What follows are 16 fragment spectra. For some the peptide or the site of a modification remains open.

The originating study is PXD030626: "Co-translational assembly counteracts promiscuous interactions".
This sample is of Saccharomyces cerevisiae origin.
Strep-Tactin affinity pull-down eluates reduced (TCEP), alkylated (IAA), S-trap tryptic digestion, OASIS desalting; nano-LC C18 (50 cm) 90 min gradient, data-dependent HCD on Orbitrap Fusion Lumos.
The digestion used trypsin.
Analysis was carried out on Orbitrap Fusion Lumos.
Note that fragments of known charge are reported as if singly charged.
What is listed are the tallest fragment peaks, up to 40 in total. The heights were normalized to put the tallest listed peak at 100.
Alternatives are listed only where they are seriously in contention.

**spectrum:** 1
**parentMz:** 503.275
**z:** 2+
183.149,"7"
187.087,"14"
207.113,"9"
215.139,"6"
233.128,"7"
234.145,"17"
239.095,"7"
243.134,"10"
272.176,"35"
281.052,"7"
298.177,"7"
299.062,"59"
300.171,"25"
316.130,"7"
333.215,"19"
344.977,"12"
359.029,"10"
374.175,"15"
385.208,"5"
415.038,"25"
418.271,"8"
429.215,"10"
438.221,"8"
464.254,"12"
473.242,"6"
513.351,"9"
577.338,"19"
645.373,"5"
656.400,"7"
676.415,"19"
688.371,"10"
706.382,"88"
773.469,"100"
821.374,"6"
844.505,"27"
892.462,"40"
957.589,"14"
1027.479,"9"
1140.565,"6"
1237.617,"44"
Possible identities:
1) LWEIMVSK, very high
Theoretical neutral mass: 1004.5365 Da; Matched intensity: 41%
Fragment assignments:
234.145 → y2
272.176 → a2
300.171 → b2
333.215 → y3
374.175 → int(EIM)
429.215 → b3
438.221 → y7-NH3++
464.254 → y4
473.242 → int(EIMV)
577.338 → y5
688.371 → y6-H2O
706.382 → y6
892.462 → y7

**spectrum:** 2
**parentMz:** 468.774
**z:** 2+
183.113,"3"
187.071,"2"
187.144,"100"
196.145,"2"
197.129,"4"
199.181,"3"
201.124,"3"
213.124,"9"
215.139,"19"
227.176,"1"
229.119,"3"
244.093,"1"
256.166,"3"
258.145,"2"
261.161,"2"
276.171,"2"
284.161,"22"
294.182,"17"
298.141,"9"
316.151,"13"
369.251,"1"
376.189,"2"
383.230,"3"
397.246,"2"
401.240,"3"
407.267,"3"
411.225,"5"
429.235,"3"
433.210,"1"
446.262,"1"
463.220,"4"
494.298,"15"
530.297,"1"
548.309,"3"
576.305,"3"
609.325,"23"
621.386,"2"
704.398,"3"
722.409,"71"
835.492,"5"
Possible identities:
1) TLIDSLFK, very high
Theoretical neutral mass: 935.5328 Da; Matched intensity: 82%
Fragment assignments:
183.113 → int(SL-H2O)
187.144 → a2
197.129 → b2-H2O
199.181 → int(LI-CO)
201.124 → int(SL)
215.139 → b2
227.176 → int(LI)
229.119 → int(ID)
261.161 → int(LF)
276.171 → y2-H2O
294.182 → y2
298.141 → int(IDS-H2O)
316.151 → int(IDS)
407.267 → y3
429.235 → int(LIDS)
463.220 → int(DSLF)
494.298 → y4
609.325 → y5
704.398 → y6-H2O
722.409 → y6
835.492 → y7

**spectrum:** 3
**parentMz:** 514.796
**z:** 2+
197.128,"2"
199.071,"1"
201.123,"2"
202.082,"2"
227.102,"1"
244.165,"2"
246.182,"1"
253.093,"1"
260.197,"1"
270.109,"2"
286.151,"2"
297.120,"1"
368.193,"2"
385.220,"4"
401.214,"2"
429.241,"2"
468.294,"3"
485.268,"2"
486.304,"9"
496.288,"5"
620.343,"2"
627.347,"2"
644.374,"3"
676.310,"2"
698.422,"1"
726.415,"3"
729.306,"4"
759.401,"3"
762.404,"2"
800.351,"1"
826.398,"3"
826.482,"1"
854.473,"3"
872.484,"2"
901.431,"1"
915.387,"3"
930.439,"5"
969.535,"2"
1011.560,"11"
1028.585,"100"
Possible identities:
1) RIDEIVQR, high
Theoretical neutral mass: 1027.5774 Da; Matched intensity: 63%
Fragment assignments:
286.151 → y2-NH3
368.193 → b3-NH3
385.220 → b3
627.347 → b5
644.374 → y5
698.422 → a6
726.415 → b6
759.401 → y6
826.482 → a7
854.473 → b7
872.484 → y7
1028.585 → precursor

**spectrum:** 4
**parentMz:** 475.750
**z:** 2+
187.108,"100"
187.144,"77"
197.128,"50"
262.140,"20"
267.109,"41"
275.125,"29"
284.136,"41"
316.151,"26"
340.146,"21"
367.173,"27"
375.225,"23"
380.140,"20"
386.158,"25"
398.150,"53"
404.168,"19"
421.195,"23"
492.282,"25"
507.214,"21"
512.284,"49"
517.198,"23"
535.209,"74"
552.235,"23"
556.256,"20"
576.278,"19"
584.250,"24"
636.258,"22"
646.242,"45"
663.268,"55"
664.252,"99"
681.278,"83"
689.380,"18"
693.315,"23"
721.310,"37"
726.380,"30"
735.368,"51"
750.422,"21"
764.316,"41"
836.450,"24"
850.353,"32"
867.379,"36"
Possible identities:
1) [Gln->pyro-Glu]-QIDVHLDK, very high
Theoretical neutral mass: 949.4869 Da; Matched intensity: 14%
Fragment assignments:
197.128 → a2
262.140 → y2
340.146 → b3
375.225 → y3
512.284 → y4
576.278 → b5
726.380 → y6

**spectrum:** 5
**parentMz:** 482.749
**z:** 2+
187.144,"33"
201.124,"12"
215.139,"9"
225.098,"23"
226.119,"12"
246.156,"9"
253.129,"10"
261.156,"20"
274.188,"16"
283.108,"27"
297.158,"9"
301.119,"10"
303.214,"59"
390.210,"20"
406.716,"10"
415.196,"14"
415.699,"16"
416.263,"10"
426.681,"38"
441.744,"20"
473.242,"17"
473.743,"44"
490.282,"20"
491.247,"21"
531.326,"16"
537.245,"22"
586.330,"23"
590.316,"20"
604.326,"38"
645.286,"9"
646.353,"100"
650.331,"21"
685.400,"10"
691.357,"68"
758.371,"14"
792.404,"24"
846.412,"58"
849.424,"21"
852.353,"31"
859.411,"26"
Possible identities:
1) QSVLM[Oxidation]TNR, high
Theoretical neutral mass: 963.4808 Da; Matched intensity: 17%
Fragment assignments:
297.158 → b3-H2O
390.210 → y3
473.242 → y4-CH4SO
473.743 → precursor-H2O++
537.245 → y4
586.330 → y5-CH4SO
650.331 → y5
685.400 → y6-CH4SO

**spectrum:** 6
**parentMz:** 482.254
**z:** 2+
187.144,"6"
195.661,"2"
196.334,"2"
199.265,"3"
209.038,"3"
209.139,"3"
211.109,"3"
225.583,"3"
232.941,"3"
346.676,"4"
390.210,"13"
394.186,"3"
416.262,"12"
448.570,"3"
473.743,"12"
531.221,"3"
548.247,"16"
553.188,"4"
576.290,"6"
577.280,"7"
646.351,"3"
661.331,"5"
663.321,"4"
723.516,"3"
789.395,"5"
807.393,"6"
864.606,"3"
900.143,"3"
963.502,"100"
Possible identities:
1) RFEDLQR, very high
Theoretical neutral mass: 962.4934 Da; Matched intensity: 65%
Fragment assignments:
416.262 → y3
473.743 → precursor-NH3++
531.221 → b4-NH3
548.247 → b4
661.331 → b5
789.395 → b6
807.393 → y6
963.502 → precursor

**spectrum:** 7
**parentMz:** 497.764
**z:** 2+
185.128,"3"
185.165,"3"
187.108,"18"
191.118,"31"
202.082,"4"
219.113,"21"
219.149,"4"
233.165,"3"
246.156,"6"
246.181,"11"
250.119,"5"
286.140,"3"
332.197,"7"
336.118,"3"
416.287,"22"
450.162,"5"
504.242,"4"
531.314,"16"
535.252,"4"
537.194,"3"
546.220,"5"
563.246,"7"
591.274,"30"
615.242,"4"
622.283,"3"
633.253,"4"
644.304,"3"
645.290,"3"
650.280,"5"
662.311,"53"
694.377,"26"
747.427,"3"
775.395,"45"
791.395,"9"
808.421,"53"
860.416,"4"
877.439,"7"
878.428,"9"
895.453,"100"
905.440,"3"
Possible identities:
1) VSNYDGLVK, very high
Theoretical neutral mass: 993.5131 Da; Matched intensity: 52%
Fragment assignments:
187.108 → b2
202.082 → int(SN)
246.181 → y2
286.140 → int(DGL)
336.118 → int(YDG)
416.287 → y4
450.162 → int(NYDG)
531.314 → y5
694.377 → y6
791.395 → y7-NH3
808.421 → y7
877.439 → y8-H2O
878.428 → y8-NH3
895.453 → y8

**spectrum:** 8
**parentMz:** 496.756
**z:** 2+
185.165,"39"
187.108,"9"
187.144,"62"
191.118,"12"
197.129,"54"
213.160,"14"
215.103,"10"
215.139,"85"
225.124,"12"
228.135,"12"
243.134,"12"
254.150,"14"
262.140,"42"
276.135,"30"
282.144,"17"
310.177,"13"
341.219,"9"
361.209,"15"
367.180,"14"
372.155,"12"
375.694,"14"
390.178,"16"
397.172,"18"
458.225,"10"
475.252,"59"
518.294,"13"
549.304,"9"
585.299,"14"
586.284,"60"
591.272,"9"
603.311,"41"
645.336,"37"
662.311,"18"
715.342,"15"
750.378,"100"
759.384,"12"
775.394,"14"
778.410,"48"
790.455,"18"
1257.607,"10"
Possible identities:
1) ELFQNVDK, very high
Theoretical neutral mass: 991.4975 Da; Matched intensity: 53%
Fragment assignments:
187.108 → int(VD-CO)
215.103 → int(VD)
215.139 → a2
225.124 → b2-H2O
243.134 → b2
262.140 → y2
276.135 → int(FQ)
361.209 → y3
367.180 → y6-NH3++
375.694 → y6++
390.178 → int(FQN)
458.225 → y4-NH3
475.252 → y4
585.299 → y5-H2O
586.284 → y5-NH3
603.311 → y5
750.378 → y6

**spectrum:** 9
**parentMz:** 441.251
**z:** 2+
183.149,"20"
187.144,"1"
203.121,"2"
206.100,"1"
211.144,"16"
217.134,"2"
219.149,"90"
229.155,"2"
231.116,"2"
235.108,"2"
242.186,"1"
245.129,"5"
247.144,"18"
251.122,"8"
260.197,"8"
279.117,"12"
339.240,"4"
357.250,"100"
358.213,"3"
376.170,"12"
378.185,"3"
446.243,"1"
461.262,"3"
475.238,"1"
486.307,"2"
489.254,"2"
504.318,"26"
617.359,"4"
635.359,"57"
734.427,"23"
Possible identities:
1) FVMFPIK, very high
Theoretical neutral mass: 880.4881 Da; Matched intensity: 97%
Fragment assignments:
183.149 → int(PI-CO)
203.121 → int(VM-CO)
211.144 → int(PI)
217.134 → int(FP-CO)
219.149 → a2
231.116 → int(VM)
242.186 → y2-H2O
245.129 → int(FP)
247.144 → b2
251.122 → int(MF-CO)
260.197 → y2
279.117 → int(MF)
339.240 → y3-H2O
357.250 → y3
358.213 → int(FPI)
376.170 → int(MFP)
378.185 → b3
475.238 → int(VMFP)
486.307 → y4-H2O
489.254 → int(MFPI)
504.318 → y4
635.359 → y5
734.427 → y6

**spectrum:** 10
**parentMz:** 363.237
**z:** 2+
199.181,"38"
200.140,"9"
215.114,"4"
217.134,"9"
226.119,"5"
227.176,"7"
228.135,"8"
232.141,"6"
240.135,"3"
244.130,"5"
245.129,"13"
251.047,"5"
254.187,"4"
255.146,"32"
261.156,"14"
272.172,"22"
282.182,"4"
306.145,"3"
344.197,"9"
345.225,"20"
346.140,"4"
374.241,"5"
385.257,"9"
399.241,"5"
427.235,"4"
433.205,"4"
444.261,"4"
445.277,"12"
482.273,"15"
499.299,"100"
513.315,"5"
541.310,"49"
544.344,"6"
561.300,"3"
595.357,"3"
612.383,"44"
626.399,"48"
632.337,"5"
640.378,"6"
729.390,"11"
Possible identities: unknown

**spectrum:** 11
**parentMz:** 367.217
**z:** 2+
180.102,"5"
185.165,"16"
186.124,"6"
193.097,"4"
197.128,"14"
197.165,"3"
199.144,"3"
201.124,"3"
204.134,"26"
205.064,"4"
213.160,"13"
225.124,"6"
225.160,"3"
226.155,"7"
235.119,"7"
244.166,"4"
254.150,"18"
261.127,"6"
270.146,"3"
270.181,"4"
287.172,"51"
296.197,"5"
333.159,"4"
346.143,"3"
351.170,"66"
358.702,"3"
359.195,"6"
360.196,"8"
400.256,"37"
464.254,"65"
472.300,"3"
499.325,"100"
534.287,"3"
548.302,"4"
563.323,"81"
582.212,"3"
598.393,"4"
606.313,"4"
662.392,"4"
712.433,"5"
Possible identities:
1) AVVLM[Oxidation]GK, high
Theoretical neutral mass: 732.4204 Da; Matched intensity: 82%
Fragment assignments:
185.165 → int(VL-CO)
186.124 → y2-H2O
199.144 → int(VV)
204.134 → y2
205.064 → int(M[Oxidation]G)
213.160 → int(VL)
261.127 → int(LM[Oxidation])
270.181 → b3
287.172 → y3-CH4SO
333.159 → y3-H2O
351.170 → y3
358.702 → precursor-NH3++
360.196 → int(VLM[Oxidation])
400.256 → y4-CH4SO
464.254 → y4
499.325 → y5-CH4SO
563.323 → y5
598.393 → y6-CH4SO
662.392 → y6

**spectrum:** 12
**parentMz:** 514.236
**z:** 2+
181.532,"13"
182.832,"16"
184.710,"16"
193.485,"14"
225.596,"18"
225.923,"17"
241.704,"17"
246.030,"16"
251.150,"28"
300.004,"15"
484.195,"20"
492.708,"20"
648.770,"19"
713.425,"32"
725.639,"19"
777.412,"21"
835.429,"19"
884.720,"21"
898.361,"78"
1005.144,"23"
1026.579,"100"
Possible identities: no confident match

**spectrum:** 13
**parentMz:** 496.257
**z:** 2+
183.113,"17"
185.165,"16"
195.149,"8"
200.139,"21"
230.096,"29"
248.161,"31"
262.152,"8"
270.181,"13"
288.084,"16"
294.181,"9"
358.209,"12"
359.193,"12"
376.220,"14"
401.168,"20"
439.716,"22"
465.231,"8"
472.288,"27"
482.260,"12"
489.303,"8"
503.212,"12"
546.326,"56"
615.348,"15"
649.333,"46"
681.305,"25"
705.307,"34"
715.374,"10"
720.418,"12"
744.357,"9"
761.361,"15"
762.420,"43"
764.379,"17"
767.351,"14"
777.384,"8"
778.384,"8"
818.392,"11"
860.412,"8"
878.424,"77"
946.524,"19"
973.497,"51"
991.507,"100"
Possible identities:
1) ITREDETK, moderate
Fragment assignments:
248.161 → y2
359.193 → y3-H2O
439.716 → y7++
744.357 → b6
777.384 → y6
860.412 → y7-H2O
878.424 → y7
991.507 → precursor

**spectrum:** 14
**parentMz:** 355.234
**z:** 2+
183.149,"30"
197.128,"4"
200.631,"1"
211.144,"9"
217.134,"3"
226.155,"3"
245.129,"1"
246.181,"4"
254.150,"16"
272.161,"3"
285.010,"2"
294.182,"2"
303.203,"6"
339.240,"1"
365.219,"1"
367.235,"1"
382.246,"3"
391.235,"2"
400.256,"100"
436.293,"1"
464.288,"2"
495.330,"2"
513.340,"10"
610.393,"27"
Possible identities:
1) VPIPGVK, high
Theoretical neutral mass: 708.4534 Da; Matched intensity: 92%
Fragment assignments:
183.149 → int(PI-CO)
197.128 → b2
200.631 → y4++
211.144 → int(PI)
246.181 → y2
254.150 → int(PGV)
303.203 → y3
365.219 → int(PIPG)
367.235 → int(IPGV)
382.246 → y4-H2O
400.256 → y4
436.293 → a5
464.288 → b5
513.340 → y5
610.393 → y6

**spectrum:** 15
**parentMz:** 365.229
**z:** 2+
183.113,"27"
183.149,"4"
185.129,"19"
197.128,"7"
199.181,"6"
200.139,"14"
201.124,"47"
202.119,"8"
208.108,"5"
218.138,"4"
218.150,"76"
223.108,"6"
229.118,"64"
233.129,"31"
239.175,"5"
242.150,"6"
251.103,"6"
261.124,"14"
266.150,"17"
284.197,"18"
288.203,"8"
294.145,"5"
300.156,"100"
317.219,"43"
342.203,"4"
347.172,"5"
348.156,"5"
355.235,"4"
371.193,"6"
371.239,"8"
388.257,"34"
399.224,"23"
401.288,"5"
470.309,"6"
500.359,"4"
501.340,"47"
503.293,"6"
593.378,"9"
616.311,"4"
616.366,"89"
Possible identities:
1) IDLAVAK, low
2) LDIAVAK, low
Fragment assignments (best match):
185.129 → int(LA)
200.139 → y2-H2O
201.124 → a2
218.150 → y2
229.118 → b2
242.150 → int(AVA)
284.197 → int(LAV)
300.156 → int(DLA)
317.219 → y3
342.203 → b3
355.235 → int(LAVA)
388.257 → y4
399.224 → int(DLAV)
501.340 → y5
616.366 → y6

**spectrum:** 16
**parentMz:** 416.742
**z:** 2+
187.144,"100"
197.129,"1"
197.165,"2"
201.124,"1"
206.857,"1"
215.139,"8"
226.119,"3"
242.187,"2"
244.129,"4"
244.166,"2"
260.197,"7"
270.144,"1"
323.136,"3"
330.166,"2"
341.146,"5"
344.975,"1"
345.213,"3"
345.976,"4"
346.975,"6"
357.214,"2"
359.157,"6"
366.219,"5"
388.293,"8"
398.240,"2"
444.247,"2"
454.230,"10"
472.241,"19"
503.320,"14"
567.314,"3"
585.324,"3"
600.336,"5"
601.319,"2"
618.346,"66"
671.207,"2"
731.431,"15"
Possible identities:
1) TLDDKLK, high
Theoretical neutral mass: 831.4702 Da; Matched intensity: 83%
Fragment assignments:
187.144 → a2
197.129 → b2-H2O
215.139 → b2
242.187 → y2-H2O
244.129 → int(DK)
260.197 → y2
330.166 → b3
357.214 → y6-H2O++
359.157 → int(DDK)
366.219 → y6++
388.293 → y3
472.241 → int(LDDK)
503.320 → y4
600.336 → y5-H2O
601.319 → y5-NH3
618.346 → y5
731.431 → y6